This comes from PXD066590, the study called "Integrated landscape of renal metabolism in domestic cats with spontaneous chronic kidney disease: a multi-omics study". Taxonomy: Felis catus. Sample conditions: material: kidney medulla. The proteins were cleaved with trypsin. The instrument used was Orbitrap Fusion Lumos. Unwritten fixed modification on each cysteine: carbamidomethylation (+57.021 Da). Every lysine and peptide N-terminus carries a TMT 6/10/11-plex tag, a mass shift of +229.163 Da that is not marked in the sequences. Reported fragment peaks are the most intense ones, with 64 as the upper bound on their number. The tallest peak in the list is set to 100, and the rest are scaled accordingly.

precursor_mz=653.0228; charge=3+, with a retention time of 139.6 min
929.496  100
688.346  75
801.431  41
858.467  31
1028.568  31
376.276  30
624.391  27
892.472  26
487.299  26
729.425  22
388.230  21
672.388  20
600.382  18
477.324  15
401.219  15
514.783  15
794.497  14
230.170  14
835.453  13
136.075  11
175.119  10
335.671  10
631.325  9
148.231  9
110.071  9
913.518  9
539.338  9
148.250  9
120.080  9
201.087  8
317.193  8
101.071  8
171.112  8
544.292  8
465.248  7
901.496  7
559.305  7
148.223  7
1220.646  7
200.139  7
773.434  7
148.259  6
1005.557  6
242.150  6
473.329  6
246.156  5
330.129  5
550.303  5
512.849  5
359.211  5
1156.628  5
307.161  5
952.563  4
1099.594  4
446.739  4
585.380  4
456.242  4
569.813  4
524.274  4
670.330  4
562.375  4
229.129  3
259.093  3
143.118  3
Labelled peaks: 929.496 is b7 | 688.346 is b5 | 801.431 is b6 | 858.467 is y8 | 487.299 is y5 | 729.425 is y7 | 388.230 is y4 | 600.382 is y6 | 230.170 is whole tag | 175.119 is y1 | 631.325 is b4 | 201.087 is int. AE | 317.193 is y3 | 101.071 is imm(Q) | 171.112 is int. GL | 544.292 is b3 | 901.496 is a7 | 773.434 is a6 | 242.150 is int. LQ | 246.156 is y2 | 330.129 is int. AEE | 359.211 is b1 | 1156.628 is y11 | 1099.594 is b9 | 569.813 is y11-H2O^2 | 670.330 is b5-H2O | 229.129 is y2-NH3 | 259.093 is int. EE | 143.118 is int. GL-CO
What it could be:
- EQGSGLQVAEELVAAAR (confidence 99%)
Modifications: only the fixed ones
Molecular formula: C80[13C]4H142N23[15N]O29
Precursor mass error: -0.7 ppm
Share of listed intensity explained: 56%
Neutral mass: 1956.047 Da
Residues whose order the peaks leave open: Q2-G3, V8-A9